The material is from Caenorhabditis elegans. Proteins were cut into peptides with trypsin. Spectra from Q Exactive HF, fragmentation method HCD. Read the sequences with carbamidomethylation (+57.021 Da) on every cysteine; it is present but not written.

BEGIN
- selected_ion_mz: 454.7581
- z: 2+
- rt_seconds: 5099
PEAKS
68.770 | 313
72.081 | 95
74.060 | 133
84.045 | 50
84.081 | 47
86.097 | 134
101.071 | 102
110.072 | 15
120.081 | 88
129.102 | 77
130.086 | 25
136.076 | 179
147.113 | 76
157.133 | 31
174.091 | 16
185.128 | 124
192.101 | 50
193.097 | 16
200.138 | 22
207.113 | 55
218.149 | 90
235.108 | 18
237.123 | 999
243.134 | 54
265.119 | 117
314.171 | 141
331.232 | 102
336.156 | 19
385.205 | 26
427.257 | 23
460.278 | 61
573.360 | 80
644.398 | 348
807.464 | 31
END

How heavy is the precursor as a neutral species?
907.502 Da = 2 × (m/z − 1.00728).

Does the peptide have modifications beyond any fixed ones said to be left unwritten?
No, nothing to report.

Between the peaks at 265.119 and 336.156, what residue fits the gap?
The observed gap, 71.037, agrees with the residue mass of alanine (A), 71.037.

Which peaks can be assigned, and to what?
a2 237.123, y6 644.398, imm(Y) 136.076, internal ALE 314.171, imm(L/I) 86.097, a1 74.060, internal AL 185.128, b2 265.119, y3 331.232, y2 218.149, y5 573.360, y1-18 129.102, y1 147.113, y4 460.278, internal YA-28 207.113, internal LE 243.134, imm(E-18) 84.045, imm(K-17) 84.081, internal AL-28 157.133, y7 807.464, y1-17 130.086, internal ALEL 427.257, y2-18 200.138, b3 336.156, internal YA 235.108

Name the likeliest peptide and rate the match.
* TYALELAK	firm, 99%

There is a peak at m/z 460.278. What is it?
It is y4 at m/z 460.278: the last 4 residues (ELAK), charge 1+.